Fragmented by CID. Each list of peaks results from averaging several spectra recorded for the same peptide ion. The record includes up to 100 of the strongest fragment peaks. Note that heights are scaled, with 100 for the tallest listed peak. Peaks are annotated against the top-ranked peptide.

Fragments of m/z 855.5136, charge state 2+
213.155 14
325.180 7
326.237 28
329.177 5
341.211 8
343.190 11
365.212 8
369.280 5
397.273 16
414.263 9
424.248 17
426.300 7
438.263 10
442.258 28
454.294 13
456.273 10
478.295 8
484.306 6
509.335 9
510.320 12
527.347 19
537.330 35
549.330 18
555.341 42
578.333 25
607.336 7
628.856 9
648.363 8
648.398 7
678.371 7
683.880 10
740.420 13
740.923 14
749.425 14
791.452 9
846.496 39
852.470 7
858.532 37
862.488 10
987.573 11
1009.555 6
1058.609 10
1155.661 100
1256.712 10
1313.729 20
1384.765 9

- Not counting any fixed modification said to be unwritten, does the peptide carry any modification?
  No modifications to list.

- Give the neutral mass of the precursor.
  Using (m/z − 1.00728) × 2, the mass is 1709.013 Da.

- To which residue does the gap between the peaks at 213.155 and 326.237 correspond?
  Peak-to-peak difference 113.082; matches leucine or isoleucine (L/I), residue mass 113.084.

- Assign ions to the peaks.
  365.21: y3, 478.30: y4, 549.33: y5, 648.40: y6, 858.53: y8, 987.57: y9, 1058.61: y10, 1155.66: y11, 578.33: y11^2, 1256.71: y12, 628.86: y12^2, 1313.73: y13, 1384.77: y14, 749.43: y15^2, 213.16: b2, 326.24: b3, 397.27: b4, 454.29: b5, 555.34: b6, 852.47: b9, 648.36: y13-18^2, 683.88: y14-18^2, 740.42: y15-18^2, 537.33: b6-18, 369.28: a4, 426.30: a5, 527.35: a6, 846.50: precursor-18^2, 343.19: LAGT internal, 607.34: PAEPLV internal, 740.92: y15-18^2 iso1

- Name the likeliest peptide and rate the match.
  VLLAGTPAEPLVALAFK
How sure: 99%

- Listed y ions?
  y3, y4, y5, y6, y8, y9, y10, y11, y12, y13, y14 and y15.

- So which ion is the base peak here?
  For m/z 1155.661, the assignment is y11: the last 11 residues (PAEPLVALAFK), charge 1+.

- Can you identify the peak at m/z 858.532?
  That's y8 at m/z 858.532, in other words the last 8 residues (PLVALAFK), charge 1+.

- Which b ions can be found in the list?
  b2, b3, b4, b5, b6 and b9.